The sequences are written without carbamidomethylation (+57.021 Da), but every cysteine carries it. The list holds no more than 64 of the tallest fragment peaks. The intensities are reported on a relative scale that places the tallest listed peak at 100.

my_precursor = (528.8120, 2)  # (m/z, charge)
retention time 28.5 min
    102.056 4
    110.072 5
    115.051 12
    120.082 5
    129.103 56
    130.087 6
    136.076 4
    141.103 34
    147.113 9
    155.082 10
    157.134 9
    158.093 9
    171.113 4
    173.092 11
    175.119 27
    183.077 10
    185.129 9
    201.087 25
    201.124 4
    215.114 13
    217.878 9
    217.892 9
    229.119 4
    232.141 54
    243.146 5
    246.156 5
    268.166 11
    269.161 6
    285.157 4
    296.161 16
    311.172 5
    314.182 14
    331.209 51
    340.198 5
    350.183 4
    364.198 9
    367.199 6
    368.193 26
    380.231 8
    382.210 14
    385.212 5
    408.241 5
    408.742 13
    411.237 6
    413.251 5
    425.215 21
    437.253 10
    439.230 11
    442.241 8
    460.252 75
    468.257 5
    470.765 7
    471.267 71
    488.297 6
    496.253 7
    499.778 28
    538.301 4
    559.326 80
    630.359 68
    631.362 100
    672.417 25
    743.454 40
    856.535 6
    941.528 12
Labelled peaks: 175.119 y1, 246.156 y2, 488.297 y3, 672.417 y5, 743.454 y6, 856.535 y7, 201.087 b2, 385.212 b4, 158.093 y1-NH3, 471.267 y3-NH3, 183.077 b2-H2O, 296.161 b3-H2O, 367.199 b4-H2O, 102.056 a1, 173.092 a2
First choice: EAIAIAK[+114.0429]AR (confidence 0.99)
Modifications: a diglycine remnant of ubiquitin on K7
Monoisotopic mass: 1055.6087 Da
Error: +0.7 ppm
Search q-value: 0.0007
Source protein: Gem-associated protein 5 (GEMIN5, Q8TEQ6)
Species: Homo sapiens
Stretches of unproven order: E1-A2, I5-A6

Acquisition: Sample: Homo sapiens. Conditions of this sample: strain: U2OS; material: cells; treatment: MG132 (proteasome inhibitor); dose: 10 µM; time: 4 h; medium: DMEM with 10% fetal bovine serum; extract: diGly (K-ε-GG) antibody enrichment; fraction: pool P1. The proteins were cleaved with trypsin. How were the spectra acquired? On Q Exactive, using HCD.